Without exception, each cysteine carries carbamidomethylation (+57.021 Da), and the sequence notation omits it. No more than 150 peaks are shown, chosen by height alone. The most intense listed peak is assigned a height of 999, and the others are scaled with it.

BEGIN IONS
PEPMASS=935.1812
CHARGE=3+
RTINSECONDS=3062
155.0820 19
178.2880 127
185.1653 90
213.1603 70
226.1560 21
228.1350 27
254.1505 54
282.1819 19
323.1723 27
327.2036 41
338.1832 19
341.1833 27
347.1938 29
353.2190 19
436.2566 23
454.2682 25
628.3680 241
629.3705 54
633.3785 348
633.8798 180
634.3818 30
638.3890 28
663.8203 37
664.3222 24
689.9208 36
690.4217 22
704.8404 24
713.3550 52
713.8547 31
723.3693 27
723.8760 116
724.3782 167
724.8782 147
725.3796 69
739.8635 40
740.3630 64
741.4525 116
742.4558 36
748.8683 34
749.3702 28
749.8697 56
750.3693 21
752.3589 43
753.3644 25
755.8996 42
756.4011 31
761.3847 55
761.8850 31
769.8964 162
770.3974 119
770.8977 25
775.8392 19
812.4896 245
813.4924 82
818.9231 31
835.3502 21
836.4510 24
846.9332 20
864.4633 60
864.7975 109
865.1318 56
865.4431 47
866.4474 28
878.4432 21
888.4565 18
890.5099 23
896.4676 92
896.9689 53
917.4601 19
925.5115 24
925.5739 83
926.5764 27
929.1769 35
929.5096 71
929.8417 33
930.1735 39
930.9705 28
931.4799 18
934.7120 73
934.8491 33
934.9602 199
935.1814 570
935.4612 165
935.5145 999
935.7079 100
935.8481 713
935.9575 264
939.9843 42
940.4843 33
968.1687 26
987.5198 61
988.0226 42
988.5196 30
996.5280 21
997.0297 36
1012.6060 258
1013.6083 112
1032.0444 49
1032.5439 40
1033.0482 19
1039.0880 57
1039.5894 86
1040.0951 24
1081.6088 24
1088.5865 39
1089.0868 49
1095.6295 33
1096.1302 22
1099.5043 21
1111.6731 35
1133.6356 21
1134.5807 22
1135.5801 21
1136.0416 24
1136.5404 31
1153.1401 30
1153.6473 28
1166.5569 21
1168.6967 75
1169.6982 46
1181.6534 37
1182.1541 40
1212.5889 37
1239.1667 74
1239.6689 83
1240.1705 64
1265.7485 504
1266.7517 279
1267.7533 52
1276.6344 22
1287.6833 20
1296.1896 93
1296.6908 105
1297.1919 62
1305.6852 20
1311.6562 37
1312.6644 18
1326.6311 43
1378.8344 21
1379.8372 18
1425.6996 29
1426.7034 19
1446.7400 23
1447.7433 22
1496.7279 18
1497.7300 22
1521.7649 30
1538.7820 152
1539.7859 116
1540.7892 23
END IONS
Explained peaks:
mz,ion
347.19,y3
628.37,y6
741.45,y7
812.49,y8
925.57,y9
1012.61,y10
1111.67,y11
1168.70,y12
1265.75,y13
633.38,y13^2+
1378.83,y14
689.92,y14^2+
1039.09,y21^2+
1095.63,y22^2+
1153.14,y23^2+
1181.65,y24^2+
1239.17,y25^2+
1296.19,y26^2+
864.46,y26^3+
213.16,b2
327.20,b3
1212.59,b12
1311.66,b13
1425.70,b14
713.36,b14^2+
1538.78,b15
769.90,b15^2+
846.93,b17^2+
896.47,b18^2+
939.98,b19^2+
996.53,b20^2+
1032.04,b21^2+
1088.59,b22^2+
1287.68,y26-NH3^2+
704.84,b14-NH3^2+
1521.76,b15-NH3
761.38,b15-NH3^2+
930.97,b19-H2O^2+
987.52,b20-H2O^2+
185.17,a2
929.18,prec-H2O^3+
929.51,prec-NH3^3+
935.18,prec^3+
155.08,internal PG
228.14,internal LN
254.15,internal PGV
282.18,internal ALP
341.18,internal PGVS
353.22,internal ALPA
454.27,internal PGVSI
629.37,y6 M+1
633.88,y13^2+ M+1
634.38,y13^2+ M+2
690.42,y14^2+ M+1
713.85,b14^2+ M+1
742.46,y7 M+1
761.89,b15-NH3^2+ M+1
770.40,b15^2+ M+1
770.90,b15^2+ M+2
813.49,y8 M+1
864.80,y26^3+ M+1
865.13,y26^3+ M+2
896.97,b18^2+ M+1
926.58,y9 M+1
929.84,prec-NH3^3+ M+1
930.17,prec-NH3^3+ M+2
931.48,b19-H2O^2+ M+1
935.51,prec^3+ M+1
935.85,prec^3+ M+2
940.48,b19^2+ M+1
988.02,b20-H2O^2+ M+1
988.52,b20-H2O^2+ M+2
997.03,b20^2+ M+1
1013.61,y10 M+1
1032.54,b21^2+ M+1
1033.05,b21^2+ M+2
1039.59,y21^2+ M+1
1040.10,y21^2+ M+2
1089.09,b22^2+ M+1
1096.13,y22^2+ M+1
1153.65,y23^2+ M+1
1169.70,y12 M+1
1182.15,y24^2+ M+1
1239.67,y25^2+ M+1
1240.17,y25^2+ M+2
1266.75,y13 M+1
1267.75,y13 M+2
1296.69,y26^2+ M+1
1297.19,y26^2+ M+2
1312.66,b13 M+1
1379.84,y14 M+1
1426.70,b14 M+1
1539.79,b15 M+1
1540.79,b15 M+2
Top candidate: VLNN[Deamidated]GDLGENKGVNLPGVSIALPALAEK, 99%
Modifications: deamidation on N4 | Formula: C123H207N33O41 | Precursor mass error: +3.2 ppm | Explained intensity: 76% | Bond coverage: 18 of 27 | Protein match: Pyruvate kinase I (pykF, P0AD62) | Measured neutral mass: 2802.522 Da | Order not shown by the fragments: V1-L2, G8-G12, P23-L25, A26-K28

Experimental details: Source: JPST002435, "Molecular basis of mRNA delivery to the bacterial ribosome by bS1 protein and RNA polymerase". The sample originates from Escherichia coli. The proteins had been digested by trypsin. How were the spectra acquired? On Orbitrap Fusion Lumos, using HCD.